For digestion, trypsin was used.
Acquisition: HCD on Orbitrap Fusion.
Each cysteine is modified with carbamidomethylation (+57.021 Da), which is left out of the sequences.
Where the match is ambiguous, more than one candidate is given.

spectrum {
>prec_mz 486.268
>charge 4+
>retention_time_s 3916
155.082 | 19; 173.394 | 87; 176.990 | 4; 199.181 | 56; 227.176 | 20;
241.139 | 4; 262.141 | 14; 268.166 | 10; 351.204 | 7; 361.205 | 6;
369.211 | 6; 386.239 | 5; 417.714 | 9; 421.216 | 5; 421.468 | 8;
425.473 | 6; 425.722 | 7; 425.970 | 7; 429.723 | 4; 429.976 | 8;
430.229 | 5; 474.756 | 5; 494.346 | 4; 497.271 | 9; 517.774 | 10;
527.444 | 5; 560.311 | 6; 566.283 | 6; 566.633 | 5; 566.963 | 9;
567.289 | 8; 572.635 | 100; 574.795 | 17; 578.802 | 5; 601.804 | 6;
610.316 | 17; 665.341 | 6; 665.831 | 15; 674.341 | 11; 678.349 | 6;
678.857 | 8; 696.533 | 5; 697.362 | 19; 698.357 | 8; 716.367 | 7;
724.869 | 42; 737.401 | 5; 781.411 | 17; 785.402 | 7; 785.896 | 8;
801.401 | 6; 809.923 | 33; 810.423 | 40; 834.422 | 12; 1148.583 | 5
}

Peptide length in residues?
A total of 18 residues.

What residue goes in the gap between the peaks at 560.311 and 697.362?
The gap amounts to 137.051; the matching residue is histidine (H) at residue mass 137.059.

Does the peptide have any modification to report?
The answer is no.

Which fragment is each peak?
262.141 [y2], 361.205 [y3], 560.311 [y5], 697.362 [y6], 834.422 [y7], 417.714 [y7^2], 517.774 [y9^2], 1148.583 [y10], 574.795 [y10^2], 610.316 [y11^2], 674.341 [y12^2], 724.869 [y13^2], 781.411 [y14^2], 809.923 [y15^2], 572.635 [y16^3], 227.176 [b2], 566.283 [y10-NH3^2], 601.804 [y11-NH3^2], 665.341 [y12-H2O^2], 665.831 [y12-NH3^2], 801.401 [y15-NH3^2], 199.181 [a2], 155.082 [int PG], 268.166 [int LPG], 369.211 [int PGIT], 497.271 [int PGITQ], 810.423 [y15^2+i]

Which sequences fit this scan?
LLPGITQANSLHHQAVDK, very strong, 99%

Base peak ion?
The identity of the m/z 572.635 peak is y16^3: the last 16 residues (PGITQANSLHHQAVDK), charge 3+.